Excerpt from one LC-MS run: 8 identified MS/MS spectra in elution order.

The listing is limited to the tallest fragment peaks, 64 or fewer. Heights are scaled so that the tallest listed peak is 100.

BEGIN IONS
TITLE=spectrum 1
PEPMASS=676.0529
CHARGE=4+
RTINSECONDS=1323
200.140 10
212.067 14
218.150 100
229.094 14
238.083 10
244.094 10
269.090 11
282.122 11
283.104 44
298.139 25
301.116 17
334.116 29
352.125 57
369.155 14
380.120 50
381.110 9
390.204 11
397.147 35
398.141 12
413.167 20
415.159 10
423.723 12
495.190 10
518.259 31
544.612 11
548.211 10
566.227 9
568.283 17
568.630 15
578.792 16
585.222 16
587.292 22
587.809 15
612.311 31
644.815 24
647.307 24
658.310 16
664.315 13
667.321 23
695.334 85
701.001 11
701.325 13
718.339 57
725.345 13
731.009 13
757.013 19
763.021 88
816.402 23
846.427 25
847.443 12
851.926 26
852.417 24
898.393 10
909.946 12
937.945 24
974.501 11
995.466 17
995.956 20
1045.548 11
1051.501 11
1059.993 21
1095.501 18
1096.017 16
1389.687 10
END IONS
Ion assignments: y2 218.150; y22+++ 763.021; y14++ 695.334; y8 718.339; b3-H2O 283.104; b4-H2O 397.147; y6 518.259; y16++ 851.926; y9 846.427; internal PAE 298.139; y7 647.307; y13++ 644.815; y18++ 937.945; y15++ 816.402; y12++ 587.292; y20++ 1059.993; internal PAEN(deam) 413.167; y21++ 1095.501; y19++ 995.466; y16+++ 568.283; b3 301.116; internal PAEN(deam)GD 585.222; y12-NH3++ 578.792; internal NN 229.094; y9++ 423.723; y15+++ 544.612; y10 974.501; y4 390.204; y11 1045.548; b4 415.159; internal DQ 244.094; y14 1389.687; y2-H2O 200.140; b5-NH3 495.190; b6-NH3 566.227
Best match: EGNNPAEN(deam)GDAK(gg)TDQAQKAEGAGDAK
Estimated probability: 0.90
Molecular formula: C106H169N35O48
Organism: Homo sapiens
Neutral mass: 2700.182 Da

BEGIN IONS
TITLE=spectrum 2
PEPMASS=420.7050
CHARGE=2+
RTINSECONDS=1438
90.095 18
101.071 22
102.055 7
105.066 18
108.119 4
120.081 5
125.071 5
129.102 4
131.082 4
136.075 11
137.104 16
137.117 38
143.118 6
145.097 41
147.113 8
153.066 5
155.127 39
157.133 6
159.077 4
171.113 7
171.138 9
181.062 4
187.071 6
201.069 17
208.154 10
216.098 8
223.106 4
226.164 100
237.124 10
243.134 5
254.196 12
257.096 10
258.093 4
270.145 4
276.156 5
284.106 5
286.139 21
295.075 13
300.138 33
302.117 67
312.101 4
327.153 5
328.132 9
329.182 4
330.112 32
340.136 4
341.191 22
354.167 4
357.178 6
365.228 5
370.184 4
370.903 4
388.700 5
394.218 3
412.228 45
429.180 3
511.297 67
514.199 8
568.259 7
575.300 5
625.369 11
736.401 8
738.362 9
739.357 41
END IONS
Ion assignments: y2 226.164; y5 511.297; a2 302.117; y4 412.228; y6 739.357; y1 155.127; y1-H2O 137.117; internal C[+125.0477]V-CO 300.138; b2 330.112; y3 341.191; internal VAD 286.139; y2-H2O 208.154; internal C[+125.0477]V 328.132; internal C[+125.0477]VAD 514.199; internal VA 171.113; internal AD 187.071; internal VADA 357.178; internal VA-CO 143.118; y6++ 370.184; internal AD-CO 159.077; b2-H2O 312.101; b3 429.180; y4-H2O 394.218
Best match: TC[+125.0477]VADAK[+8.0142]
Estimated probability: 0.90
Organism: Homo sapiens
Neutral mass: 839.395 Da

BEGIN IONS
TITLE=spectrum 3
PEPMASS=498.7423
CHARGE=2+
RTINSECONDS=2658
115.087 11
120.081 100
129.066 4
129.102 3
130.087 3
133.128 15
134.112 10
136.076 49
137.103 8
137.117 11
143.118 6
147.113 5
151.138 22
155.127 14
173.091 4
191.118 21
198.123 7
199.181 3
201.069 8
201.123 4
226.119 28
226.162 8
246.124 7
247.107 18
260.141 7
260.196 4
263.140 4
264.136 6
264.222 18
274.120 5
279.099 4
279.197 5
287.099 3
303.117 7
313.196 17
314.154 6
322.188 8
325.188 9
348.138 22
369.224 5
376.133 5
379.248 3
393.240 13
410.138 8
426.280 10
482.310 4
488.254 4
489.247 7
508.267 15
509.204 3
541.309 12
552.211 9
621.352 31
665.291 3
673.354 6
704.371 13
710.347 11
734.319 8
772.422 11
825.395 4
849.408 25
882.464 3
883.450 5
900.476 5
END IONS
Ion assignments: imm. F 120.081; y6 621.352; y7 849.408; a2 348.138; y1 151.138; y1-H2O 133.128; y5 508.267; y4 393.240; y1-NH3 134.112; y5-NH3++ 246.124; y3 279.197; b2 376.133; internal DNG 287.099
Best match: FC[+125.0477]LDNGAK[+4.0251]
Estimated probability: 0.90
Organism: Homo sapiens
Neutral mass: 995.470 Da

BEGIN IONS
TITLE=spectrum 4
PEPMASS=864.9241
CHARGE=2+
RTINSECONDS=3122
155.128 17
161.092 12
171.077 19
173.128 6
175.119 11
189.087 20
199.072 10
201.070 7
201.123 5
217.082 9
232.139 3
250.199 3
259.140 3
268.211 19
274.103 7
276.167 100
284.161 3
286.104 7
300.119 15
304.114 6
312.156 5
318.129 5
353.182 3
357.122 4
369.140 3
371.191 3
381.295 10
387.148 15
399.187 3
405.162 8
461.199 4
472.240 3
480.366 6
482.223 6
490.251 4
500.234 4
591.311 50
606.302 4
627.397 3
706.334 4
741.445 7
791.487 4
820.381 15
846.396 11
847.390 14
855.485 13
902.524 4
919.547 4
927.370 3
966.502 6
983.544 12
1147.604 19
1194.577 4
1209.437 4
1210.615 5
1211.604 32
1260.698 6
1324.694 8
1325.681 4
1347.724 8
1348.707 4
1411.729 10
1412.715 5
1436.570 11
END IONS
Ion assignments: y9 1211.604; b2 189.087; y2 268.211; b2-H2O 171.077; y9-CH4SO 1147.604; y1 155.128; b3-H2O 300.119; b4-H2O 387.148; y7 855.485; a2 161.092; y8 983.544; y3 381.295; y11 1411.729; b4 405.162; y10 1324.694; y11-CH4SO 1347.724; y6 741.445; internal SES-H2O 286.104; internal SES 304.114; y4 480.366; y8-NH3 966.502; b3 318.129; y8-CH4SO 919.547; y9-NH3 1194.577; y7-CH4SO 791.487; y9++ 606.302; b5-H2O 500.234; y2-H2O 250.199; y5 627.397
Best match: TSESLC[+125.0477]QNNM[+15.9949]VILK[+8.0142]
Estimated probability: 0.90
Organism: Homo sapiens
Neutral mass: 1727.834 Da

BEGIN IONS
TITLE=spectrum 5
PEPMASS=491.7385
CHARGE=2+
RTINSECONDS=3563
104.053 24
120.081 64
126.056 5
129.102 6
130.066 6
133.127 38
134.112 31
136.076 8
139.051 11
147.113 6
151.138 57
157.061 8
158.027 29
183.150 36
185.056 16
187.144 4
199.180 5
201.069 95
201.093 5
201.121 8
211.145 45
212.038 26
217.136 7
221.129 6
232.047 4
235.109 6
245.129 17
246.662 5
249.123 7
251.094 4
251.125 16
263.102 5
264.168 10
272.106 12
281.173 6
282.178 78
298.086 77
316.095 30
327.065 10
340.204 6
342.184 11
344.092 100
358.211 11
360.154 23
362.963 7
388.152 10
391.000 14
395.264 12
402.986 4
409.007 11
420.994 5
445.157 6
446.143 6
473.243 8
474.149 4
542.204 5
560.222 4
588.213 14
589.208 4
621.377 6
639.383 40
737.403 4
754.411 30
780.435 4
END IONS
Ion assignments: b2 344.092; a1 201.069; y2 282.178; imm. F 120.081; y1 151.138; internal PI 211.145; y5 639.383; y1-H2O 133.127; internal PI-CO 183.150; y1-NH3 134.112; a2 316.095; y6 754.411; imm. M 104.053; internal DFP 360.154; internal FP 245.129; b4 588.213; y3 395.264; internal PIM 342.184; internal FPI 358.211; y2-H2O 264.168; internal DFPI 473.243; internal FP-CO 217.136; internal DF-CO 235.109; internal DF 263.102; y4++ 246.662; a4 560.222
Best match: C[+125.0477]DFPIMK[+4.0251]
Estimated probability: 0.90
Organism: Homo sapiens
Neutral mass: 981.462 Da

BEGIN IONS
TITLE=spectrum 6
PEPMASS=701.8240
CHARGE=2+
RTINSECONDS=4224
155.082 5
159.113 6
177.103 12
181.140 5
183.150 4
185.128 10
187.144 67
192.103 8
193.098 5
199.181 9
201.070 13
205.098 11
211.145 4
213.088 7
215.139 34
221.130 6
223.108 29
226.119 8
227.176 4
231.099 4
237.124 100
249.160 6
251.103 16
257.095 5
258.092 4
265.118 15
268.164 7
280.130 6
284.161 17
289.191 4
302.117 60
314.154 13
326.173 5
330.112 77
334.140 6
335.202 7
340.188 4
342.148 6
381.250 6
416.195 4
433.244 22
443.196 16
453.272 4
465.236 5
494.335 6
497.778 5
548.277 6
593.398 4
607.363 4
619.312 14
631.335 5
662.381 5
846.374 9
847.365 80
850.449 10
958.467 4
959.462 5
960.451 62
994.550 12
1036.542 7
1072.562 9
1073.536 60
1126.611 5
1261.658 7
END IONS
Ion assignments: y6 847.365; b2 330.112; y7 960.451; a2 302.117; y8 1073.536; y3 433.244; b3 443.196; y5 619.312; internal C[+125.0477]L-CO 314.154; y1 185.128; internal LI-CO 199.181; internal C[+125.0477]L 342.148; y4 548.277; internal LI 227.176
Best match: TC[+125.0477]LIC[+125.0477]ADTFR[+10.0083]
Estimated probability: 0.90
Organism: Homo sapiens
Neutral mass: 1401.633 Da

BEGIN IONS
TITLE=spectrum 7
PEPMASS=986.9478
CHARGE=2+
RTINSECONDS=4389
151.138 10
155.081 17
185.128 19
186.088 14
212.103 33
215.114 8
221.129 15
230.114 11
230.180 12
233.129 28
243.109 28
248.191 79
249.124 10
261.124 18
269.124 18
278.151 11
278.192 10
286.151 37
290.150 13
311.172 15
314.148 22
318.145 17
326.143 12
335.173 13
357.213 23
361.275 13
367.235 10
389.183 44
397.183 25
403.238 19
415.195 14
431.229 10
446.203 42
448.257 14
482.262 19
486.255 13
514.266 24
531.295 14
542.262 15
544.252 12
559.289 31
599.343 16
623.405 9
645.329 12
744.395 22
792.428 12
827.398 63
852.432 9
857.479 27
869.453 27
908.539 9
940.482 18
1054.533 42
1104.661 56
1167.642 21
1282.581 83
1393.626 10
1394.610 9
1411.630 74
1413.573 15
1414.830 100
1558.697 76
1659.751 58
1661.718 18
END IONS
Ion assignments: y9 1282.581; y11 1558.697; y10 1411.630; y6 827.398; y12 1659.751; y8 1054.533; a5 286.151; internal GAT-H2O 212.103; b4 243.109; b6-H2O 397.183; y3 357.213; b5 314.148; y1 185.128; y7 940.482; y5 599.343; b6 415.195; b3 186.088; y4 486.255; b7-H2O 544.252; internal GAT 230.114; y10-H2O 1393.626; y10-NH3 1394.610; a4 215.114
Best match: GGAGATFEC[+125.0477]NIC[+125.0477]LETAR[+10.0083]
Estimated probability: 0.90
Organism: Homo sapiens
Neutral mass: 1971.881 Da

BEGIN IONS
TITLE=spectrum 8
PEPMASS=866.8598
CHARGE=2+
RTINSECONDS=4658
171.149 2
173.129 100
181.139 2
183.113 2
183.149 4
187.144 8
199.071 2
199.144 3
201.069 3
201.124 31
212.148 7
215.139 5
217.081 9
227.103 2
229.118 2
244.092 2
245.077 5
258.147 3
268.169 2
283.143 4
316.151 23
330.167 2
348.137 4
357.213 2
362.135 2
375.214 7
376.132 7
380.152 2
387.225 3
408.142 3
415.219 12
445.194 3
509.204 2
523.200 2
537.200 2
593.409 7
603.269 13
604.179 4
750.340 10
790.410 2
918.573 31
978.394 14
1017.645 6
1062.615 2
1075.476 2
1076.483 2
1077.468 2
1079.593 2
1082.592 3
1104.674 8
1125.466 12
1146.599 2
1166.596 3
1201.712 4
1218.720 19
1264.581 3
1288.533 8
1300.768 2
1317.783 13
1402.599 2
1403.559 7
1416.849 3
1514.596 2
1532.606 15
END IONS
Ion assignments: a2 173.129; b2 201.124; y10 1532.606; y6 978.394; y4 603.269; y7 1125.466; y5 750.340; internal ED-CO 217.081; y8 1288.533; y9 1403.559; y2 212.148; y3 375.214; internal FC[+125.0477] 376.132; internal ED 245.077; internal FC[+125.0477]-CO 348.137; internal EDY 408.142; b4 445.194; b3 330.167; y10-H2O 1514.596; internal VE 229.118; b2-H2O 183.113; internal FC[+125.0477]F 523.200
Best match: TVEDYFC[+125.0477]FC[+125.0477]YGK[+8.0142]
Estimated probability: 0.90
Organism: Homo sapiens
Neutral mass: 1731.705 Da

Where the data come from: The sample was taken from Homo sapiens. Digestion protease: trypsin. The peptide ions were fragmented by HCD; the mass spectrometer was Q Exactive Plus.